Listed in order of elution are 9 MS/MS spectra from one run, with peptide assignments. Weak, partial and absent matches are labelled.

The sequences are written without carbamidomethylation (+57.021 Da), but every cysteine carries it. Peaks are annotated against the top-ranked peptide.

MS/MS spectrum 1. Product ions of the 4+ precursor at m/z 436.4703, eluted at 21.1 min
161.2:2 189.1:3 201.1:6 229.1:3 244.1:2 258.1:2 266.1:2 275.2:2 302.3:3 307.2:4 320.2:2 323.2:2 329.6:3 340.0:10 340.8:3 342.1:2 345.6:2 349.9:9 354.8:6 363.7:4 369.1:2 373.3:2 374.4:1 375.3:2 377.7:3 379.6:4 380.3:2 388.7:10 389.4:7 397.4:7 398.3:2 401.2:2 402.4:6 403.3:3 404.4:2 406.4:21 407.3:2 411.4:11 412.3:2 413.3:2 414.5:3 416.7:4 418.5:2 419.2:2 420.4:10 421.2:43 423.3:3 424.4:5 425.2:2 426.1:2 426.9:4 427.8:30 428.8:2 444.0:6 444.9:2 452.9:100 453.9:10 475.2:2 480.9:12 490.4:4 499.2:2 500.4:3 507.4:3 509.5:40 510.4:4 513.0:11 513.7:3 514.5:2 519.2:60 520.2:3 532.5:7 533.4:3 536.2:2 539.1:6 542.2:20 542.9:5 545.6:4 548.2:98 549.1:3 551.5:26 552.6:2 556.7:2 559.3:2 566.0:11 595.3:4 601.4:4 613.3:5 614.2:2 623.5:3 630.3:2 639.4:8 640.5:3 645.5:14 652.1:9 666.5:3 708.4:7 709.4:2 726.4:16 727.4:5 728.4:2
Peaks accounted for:
y9²⁺	452.9
y16³⁺	548.2
y15³⁺	519.2
y10²⁺	509.5
b7	726.4
y14³⁺	480.9
b8-H2O²⁺	411.4
y11²⁺	566.0
y7²⁺	388.7
y10³⁺	340.0
b8²⁺	420.4
y13²⁺	652.1
y6	639.4
b6	613.3
b7 M+1	727.4
y6 M+1	640.5
b2	189.1
y2	275.2
b6 M+1	614.2
Matches:
#1 TSDHGDLLGAHGGLHQK (confidence 99%)
Intensity explained: 51%
Bonds covered: 10 of 16
Order not shown by the fragments: G5-D6, G9-A10, G12-H15, Q16-K17

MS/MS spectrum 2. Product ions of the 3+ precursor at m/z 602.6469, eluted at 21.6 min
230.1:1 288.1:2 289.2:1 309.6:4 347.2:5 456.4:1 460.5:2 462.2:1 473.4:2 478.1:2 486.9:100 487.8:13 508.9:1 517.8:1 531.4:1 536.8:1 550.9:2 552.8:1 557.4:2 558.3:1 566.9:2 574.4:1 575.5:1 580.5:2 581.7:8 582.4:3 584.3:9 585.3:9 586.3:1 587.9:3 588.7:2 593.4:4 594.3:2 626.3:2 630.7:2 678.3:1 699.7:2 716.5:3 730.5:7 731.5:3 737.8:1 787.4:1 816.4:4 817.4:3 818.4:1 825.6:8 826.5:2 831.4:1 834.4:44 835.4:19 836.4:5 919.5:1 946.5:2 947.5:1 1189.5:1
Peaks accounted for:
y9²⁺	486.9
b8	834.4
b8 M+1	835.4
y16²⁺	825.6
b14²⁺	730.5
y3	347.2
y5²⁺	309.6
y6-NH3	716.5
Matches:
#1 RPPLPTGDPAADRDATR (confidence 90%)
Intensity explained: 62%
Bonds covered: 4 of 16
Order not shown by the fragments: P2-D8, P9-D12, R13-D14, A15-R17

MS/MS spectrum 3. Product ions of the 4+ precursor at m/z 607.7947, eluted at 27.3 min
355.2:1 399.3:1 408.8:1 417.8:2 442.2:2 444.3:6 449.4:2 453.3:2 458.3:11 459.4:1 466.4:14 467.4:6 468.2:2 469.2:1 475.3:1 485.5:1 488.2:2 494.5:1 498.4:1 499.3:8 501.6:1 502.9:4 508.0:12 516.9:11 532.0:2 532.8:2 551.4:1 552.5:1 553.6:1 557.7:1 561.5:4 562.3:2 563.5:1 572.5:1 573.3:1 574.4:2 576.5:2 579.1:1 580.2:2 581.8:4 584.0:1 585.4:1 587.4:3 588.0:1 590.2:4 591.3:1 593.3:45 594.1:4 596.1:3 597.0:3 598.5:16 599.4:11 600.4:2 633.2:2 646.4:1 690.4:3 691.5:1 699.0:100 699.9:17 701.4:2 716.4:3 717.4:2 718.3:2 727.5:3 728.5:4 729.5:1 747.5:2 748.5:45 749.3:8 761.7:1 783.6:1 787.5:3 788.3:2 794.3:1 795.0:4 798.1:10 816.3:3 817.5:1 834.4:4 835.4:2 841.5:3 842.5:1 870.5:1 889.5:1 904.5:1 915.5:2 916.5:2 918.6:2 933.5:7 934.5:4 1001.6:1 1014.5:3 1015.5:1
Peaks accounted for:
y12²⁺	699.0
y13²⁺	748.5
y12³⁺	466.4
b12-H2O²⁺	508.0
b5-NH3 or b11-H2O²⁺	458.3
b12²⁺	516.9
y14²⁺	798.1
b11	933.5
b10	834.4
b11 M+1	934.5
y15²⁺	841.5
b12-H2O	1014.5
b11-H2O	915.5
b10 M+1	835.4
b11-H2O M+1	916.5
b12-H2O M+1	1015.5
Matches:
#1 KGFAATGGGSVVPDEHVEALDEDK (confidence 90%)
Intensity explained: 48%
Bonds covered: 4 of 23
Order not shown by the fragments: K1-G9, P13-K24

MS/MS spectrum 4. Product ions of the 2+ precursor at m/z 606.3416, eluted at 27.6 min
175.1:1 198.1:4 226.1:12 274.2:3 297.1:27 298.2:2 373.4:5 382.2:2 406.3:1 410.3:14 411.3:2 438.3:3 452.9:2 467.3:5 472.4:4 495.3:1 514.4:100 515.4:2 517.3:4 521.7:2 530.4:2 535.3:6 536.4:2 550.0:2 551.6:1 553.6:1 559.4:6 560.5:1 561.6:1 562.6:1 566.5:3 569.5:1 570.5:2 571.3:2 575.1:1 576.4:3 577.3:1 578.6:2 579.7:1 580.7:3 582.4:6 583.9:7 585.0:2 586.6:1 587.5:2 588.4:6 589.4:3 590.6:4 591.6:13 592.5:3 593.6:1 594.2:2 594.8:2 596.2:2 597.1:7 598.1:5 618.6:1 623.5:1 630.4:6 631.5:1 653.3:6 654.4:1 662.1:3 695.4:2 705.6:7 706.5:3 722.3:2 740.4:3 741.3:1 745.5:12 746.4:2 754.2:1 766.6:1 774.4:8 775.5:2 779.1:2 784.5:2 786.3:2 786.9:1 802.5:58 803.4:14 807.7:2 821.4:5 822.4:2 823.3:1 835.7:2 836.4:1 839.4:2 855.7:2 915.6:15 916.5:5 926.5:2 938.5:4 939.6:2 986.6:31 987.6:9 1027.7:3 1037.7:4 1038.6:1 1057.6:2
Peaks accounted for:
y11²⁺	514.4
a5	410.3
y8	774.4
a6	467.3
y5	517.3
b12	1037.7
b5	438.3
y11	1027.7
b8	695.4
y8 M+1	775.5
b12 M+1	1038.6
Matches:
#1 LAPGVGLSGAVDR (confidence 65%)

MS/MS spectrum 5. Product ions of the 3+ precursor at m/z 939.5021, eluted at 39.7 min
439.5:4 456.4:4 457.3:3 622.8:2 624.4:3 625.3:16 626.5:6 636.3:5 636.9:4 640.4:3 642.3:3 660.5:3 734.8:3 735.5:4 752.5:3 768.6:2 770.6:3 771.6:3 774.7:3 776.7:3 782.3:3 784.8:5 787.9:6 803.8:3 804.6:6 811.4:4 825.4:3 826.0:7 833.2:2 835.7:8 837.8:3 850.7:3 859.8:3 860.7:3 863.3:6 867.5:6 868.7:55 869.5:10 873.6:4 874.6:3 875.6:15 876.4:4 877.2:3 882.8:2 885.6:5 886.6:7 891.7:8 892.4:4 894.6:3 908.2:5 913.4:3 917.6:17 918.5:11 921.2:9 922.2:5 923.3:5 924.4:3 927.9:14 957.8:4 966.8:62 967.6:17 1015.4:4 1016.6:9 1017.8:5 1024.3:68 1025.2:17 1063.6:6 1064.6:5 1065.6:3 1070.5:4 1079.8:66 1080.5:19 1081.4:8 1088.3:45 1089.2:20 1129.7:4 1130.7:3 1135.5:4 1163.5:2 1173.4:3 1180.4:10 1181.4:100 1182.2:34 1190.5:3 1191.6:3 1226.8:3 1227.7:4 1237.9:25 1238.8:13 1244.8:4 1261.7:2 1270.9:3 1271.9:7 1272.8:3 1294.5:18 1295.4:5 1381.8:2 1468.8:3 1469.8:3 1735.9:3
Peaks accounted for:
y22²⁺	1181.4
y20²⁺	1024.3
y19²⁺	966.8
y17²⁺	868.7
y21²⁺	1088.3
y23²⁺	1237.9
y24²⁺	1294.5
y9	917.6
b5-NH3 or b11²⁺	625.3
y9 M+1	918.5
y10	1016.6
y10 M+1	1017.8
y11	1129.7
b4	456.4
y12	1244.8
y11 M+1	1130.7
y14	1468.8
y17	1735.9
y14²⁺	734.8
y6	660.5
y14 M+1	1469.8
y13	1381.8
Matches:
#1 QTLLWQDPVPAVSHDLVGEAEIASLK (confidence 99%)
Intensity explained: 48%
Bonds covered: 14 of 25
Order not shown by the fragments: Q1-T2, P8-V9, P10-V12, G18-A20, E21-K26

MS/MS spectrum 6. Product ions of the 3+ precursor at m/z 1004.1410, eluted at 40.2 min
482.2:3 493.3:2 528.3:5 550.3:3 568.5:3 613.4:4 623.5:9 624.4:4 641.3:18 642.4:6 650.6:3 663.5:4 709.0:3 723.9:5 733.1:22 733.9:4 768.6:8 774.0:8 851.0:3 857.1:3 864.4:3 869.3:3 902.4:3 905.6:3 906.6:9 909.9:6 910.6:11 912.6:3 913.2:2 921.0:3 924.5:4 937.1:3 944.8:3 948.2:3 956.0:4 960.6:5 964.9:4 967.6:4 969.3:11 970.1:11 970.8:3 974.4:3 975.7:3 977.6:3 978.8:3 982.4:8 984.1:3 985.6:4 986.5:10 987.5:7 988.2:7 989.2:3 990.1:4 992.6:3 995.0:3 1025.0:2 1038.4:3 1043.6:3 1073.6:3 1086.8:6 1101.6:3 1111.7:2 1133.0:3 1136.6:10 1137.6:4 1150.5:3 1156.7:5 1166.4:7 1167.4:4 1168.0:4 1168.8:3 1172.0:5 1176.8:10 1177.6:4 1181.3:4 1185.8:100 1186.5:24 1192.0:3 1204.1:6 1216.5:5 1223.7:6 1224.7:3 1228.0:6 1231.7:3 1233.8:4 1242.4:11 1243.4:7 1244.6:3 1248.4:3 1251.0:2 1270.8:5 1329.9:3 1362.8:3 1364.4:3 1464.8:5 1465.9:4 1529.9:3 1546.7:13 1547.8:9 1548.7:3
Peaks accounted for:
y26²⁺	1185.8
y16²⁺	733.1
b7	641.3
b17	1546.7
y27²⁺	1242.4
y22²⁺	969.3
y26-H2O²⁺	1176.8
y12	1136.6
b22²⁺	986.5
y10-H2O	906.6
b17 M+1	1547.8
b7-H2O	623.5
y17²⁺	768.6
y13	1223.7
b7 M+1	642.4
b6	528.3
y16	1464.8
y10	924.5
b7-H2O M+1	624.4
y16 M+1	1465.9
y7	663.5
y12 M+1	1137.6
y13 M+1	1224.7
b11	1073.6
y6	550.3
y5	493.3
Matches:
#1 GGLGGWIPTSFGGSSNAPGSSPDGGFLGGGGRF (confidence 90%)
Intensity explained: 48%
Bonds covered: 12 of 32
Order not shown by the fragments: G1-W6, P8-F11, G12-N16, P18-S20, G24-F26, G29-F33

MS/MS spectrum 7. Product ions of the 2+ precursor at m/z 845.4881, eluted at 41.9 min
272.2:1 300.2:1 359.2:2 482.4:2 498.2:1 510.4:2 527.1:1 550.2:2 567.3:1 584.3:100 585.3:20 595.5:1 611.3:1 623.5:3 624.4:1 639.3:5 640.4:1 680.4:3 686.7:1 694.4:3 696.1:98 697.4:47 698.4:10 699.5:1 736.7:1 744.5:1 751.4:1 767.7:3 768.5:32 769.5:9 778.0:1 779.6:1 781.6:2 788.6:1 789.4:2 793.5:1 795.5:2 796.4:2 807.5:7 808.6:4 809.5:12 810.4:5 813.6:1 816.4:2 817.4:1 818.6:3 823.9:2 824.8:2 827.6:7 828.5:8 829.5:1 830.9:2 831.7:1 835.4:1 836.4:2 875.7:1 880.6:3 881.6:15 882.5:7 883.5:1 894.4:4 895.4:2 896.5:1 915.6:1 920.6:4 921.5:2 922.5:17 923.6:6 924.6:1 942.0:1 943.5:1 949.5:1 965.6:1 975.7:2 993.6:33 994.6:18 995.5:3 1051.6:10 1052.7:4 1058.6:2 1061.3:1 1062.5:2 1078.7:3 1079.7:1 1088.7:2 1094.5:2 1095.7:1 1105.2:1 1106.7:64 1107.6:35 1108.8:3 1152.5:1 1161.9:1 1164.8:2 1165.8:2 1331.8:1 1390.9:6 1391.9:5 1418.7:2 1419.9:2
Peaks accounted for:
y5	584.3
y13²⁺	696.1
b10	1106.7
y6	697.4
b10 M+1	1107.6
b9	993.6
y7	768.5
y5 M+1	585.3
y9	994.6
b8	922.5
y8	881.6
b7	809.5
y6 M+1	698.4
y10	1051.6
y7 M+1	769.5
y8 M+1	882.5
b8 M+1	923.6
b7 M+1	810.4
b5	639.3
y10 M+1	1052.7
y9 M+1	995.5
a10	1078.7
y6-NH3	680.4
y11	1164.8
b13	1418.7
b13 M+1	1419.9
y11 M+1	1165.8
b5 M+1	640.4
Matches:
#1 LWPELGLLALPQSPR (confidence 99%)
Intensity explained: 79%
Bonds covered: 9 of 14
Order not shown by the fragments: L1-W2, P3-E4, P11-S13, P14-R15

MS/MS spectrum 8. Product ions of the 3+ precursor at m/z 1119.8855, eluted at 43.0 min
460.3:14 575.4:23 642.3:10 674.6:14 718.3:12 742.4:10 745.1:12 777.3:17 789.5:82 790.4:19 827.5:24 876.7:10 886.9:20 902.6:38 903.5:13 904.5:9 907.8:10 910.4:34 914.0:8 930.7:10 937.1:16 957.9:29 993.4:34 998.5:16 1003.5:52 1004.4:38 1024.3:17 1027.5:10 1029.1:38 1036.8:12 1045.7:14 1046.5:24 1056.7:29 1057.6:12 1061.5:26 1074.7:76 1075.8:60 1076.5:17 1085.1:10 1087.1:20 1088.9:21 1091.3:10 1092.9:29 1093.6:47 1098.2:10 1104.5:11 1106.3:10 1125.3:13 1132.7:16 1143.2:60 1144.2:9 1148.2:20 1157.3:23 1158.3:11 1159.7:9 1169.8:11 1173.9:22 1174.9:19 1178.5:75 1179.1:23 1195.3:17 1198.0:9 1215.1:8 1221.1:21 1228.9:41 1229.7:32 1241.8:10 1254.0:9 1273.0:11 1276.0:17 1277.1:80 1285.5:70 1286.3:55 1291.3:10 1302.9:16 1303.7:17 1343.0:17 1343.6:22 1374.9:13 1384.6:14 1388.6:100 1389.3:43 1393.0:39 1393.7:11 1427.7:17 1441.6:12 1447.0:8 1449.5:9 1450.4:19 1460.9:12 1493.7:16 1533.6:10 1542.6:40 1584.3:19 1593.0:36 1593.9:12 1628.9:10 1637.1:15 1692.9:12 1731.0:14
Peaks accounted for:
y7	789.5
y10	1074.7
b23²⁺	1178.5
b25²⁺	1285.5
y10 M+1	1075.8
y9	1003.5
b24²⁺	1228.9
y9 M+1	1004.4
y8	902.6
b19²⁺	993.4
y10-H2O	1056.7
b18²⁺	957.9
y22²⁺	1157.3
y5	575.4
y11	1173.9
y31³⁺	1087.1
y11 M+1	1174.9
y7 M+1	790.4
b26²⁺	1343.0
y12	1302.9
b10	1045.7
y6	674.6
y4	460.3
y8 M+1	903.5
b15²⁺	745.1
y10-H2O M+1	1057.6
b9	930.7
b10-H2O	1027.5
Matches:
#1 VLHQNPAVADPM(+15.99)GAAFDYAAEVATIDVDALTR (confidence 90%)
Intensity explained: 38%
Bonds covered: 15 of 31
Order not shown by the fragments: L2-A9, P11-A15, F16-Y18, A29-R32

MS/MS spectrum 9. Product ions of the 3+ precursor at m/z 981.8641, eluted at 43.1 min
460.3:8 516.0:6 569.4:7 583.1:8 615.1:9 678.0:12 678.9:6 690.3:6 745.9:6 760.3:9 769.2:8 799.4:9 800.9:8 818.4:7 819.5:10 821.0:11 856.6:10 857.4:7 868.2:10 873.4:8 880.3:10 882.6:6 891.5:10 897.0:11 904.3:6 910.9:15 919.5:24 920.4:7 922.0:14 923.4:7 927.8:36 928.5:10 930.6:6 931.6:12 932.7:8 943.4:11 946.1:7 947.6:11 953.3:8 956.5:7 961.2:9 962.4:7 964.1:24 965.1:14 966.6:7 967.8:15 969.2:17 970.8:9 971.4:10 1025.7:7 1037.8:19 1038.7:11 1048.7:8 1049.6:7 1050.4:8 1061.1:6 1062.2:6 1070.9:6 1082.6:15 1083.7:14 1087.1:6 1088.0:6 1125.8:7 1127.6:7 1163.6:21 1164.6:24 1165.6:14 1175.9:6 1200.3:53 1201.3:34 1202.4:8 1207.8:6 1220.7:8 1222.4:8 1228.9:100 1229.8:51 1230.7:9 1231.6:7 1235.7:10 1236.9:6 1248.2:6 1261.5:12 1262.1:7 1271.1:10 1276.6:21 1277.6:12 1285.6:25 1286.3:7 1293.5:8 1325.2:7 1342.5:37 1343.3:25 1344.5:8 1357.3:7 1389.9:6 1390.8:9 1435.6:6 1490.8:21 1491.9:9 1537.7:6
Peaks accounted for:
y23²⁺	1228.9
y22²⁺	1200.3
y25²⁺	1342.5
y26³⁺	927.8
y24²⁺	1285.6
y8	919.5
y10	1163.6
y13	1490.8
y11	1276.6
y19²⁺	1037.8
b10	1082.6
y17²⁺	931.6
b24²⁺	1261.5
b13²⁺	678.0
y11 M+1	1277.6
y23³⁺	819.5
y13 M+1	1491.9
y9	1048.7
y7	818.4
y8 M+1	920.4
y20²⁺	1087.1
y13²⁺	745.9
Matches:
#1 YPNLGPEVLVTNGVTLIDETGPEIFKK (confidence 99%)
Intensity explained: 38%
Bonds covered: 16 of 26
Order not shown by the fragments: P6-E7, L9-V10, T11-G13, T15-L16, G21-I24, F25-K27

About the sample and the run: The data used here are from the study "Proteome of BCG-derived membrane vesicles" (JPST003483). The sample was prepared from Mycobacterium tuberculosis variant bovis BCG. Conditions of this sample: strain: BCG; material: membrane vesicles; extract: SDS-PAGE in-gel tryptic digest. The proteins were cleaved with trypsin. Measurements were performed with LTQ Orbitrap Velos Pro as the instrument. Fragments were measured at unit resolution, so match them within 0.5 m/z.